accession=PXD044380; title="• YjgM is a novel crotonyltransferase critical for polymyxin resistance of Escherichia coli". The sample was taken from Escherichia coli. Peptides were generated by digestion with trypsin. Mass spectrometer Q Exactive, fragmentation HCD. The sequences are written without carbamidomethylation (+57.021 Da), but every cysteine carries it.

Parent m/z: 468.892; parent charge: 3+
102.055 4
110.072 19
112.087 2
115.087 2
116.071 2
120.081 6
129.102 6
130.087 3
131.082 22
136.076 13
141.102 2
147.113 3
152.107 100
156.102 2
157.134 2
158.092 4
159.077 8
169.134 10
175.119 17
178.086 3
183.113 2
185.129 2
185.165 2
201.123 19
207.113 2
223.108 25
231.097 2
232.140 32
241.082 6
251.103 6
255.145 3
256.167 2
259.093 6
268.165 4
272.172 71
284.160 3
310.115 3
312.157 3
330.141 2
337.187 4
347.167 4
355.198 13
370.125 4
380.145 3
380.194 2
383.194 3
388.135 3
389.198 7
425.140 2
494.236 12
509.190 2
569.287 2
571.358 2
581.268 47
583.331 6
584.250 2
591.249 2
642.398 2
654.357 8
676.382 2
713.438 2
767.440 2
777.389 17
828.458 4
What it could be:
1) SYEEELAK[Crotonyl]DPR 0.99
Mods: crotonylation on K8; Chemical formula: C61H93N15O23; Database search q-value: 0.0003; Source protein: Maltose/maltodextrin-binding periplasmic protein (malE, P0AEY0)
Labelled peaks: y2 = 272.172, a2 = 223.108, y1 = 175.119, Imm-Y = 136.076, y5 = 654.357, b2 = 251.103, Imm-E = 102.055, y1-NH3 = 158.092, internal-EEE-H2O = 370.125, y2-NH3 = 255.145, internal-AK[Crotonyl]D = 383.194, internal-EEE = 388.135, b3 = 380.145, b4 = 509.190, y6 = 767.440, Imm-R-NH3 = 112.087